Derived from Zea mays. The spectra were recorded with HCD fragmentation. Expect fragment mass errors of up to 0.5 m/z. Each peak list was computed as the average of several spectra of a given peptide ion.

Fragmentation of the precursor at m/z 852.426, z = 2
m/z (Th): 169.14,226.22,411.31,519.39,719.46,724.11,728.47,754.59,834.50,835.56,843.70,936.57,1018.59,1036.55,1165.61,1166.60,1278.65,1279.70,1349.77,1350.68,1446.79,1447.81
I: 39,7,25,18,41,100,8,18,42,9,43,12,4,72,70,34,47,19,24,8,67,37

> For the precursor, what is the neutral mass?
Using (m/z − 1.00728) × 2, the mass is 1702.837 Da.

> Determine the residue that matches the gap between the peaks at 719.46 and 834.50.
Gap 115.04: aspartate (D), residue mass 115.03.

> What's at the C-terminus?
Arginine, symbol R.

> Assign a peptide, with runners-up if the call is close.
1. EKPALETTDAEVASSR - very strong, 99%

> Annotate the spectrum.
519.39 [y5] | 719.46 [y7] | 724.11 [y14^2] | 834.50 [y8] | 835.56 [y8 iso1] | 843.70 [parent-H2O^2] | 1018.59 [y10-H2O] | 1036.55 [y10] | 1165.61 [y11] | 1166.60 [y11 iso1] | 1278.65 [y12] | 1279.70 [y12 iso1] | 1349.77 [y13] | 1350.68 [y13 iso1] | 1446.79 [y14] | 1447.81 [y14 iso1]

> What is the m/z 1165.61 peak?
The peak at m/z 1165.61 belongs to y11, i.e. the last 11 residues (ETTDAEVASSR), charge 1+.

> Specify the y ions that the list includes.
y5, y7, y8, y10, y11, y12, y13 and y14.